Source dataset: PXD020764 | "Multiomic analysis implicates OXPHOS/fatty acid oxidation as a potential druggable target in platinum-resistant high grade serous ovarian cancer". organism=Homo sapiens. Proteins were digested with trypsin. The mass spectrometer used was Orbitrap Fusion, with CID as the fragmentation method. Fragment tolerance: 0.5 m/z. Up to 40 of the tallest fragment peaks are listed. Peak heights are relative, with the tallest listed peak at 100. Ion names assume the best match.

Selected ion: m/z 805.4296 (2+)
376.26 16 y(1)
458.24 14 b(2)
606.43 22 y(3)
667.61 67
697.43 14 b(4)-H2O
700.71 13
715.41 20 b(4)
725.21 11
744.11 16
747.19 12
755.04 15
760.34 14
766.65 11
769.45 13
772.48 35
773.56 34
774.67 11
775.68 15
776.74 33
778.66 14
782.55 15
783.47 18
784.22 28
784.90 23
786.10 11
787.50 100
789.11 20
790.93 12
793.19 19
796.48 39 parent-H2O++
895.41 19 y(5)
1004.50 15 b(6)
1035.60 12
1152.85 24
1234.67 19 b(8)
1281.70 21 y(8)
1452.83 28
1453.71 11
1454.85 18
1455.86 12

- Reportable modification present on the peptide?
  Yes, modified as follows: a TMT 6/10/11-plex tag on the N-terminus, acetylation on K4, carbamidomethylation on C5 and a TMT 6/10/11-plex tag on K9.

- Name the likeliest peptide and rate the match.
  (tmt)-VESK(ac)C(cam)ETEK(tmt) [99%]

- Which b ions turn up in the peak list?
  b2, b4, b6 and b8.

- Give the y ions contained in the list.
  y1, y3, y5 and y8.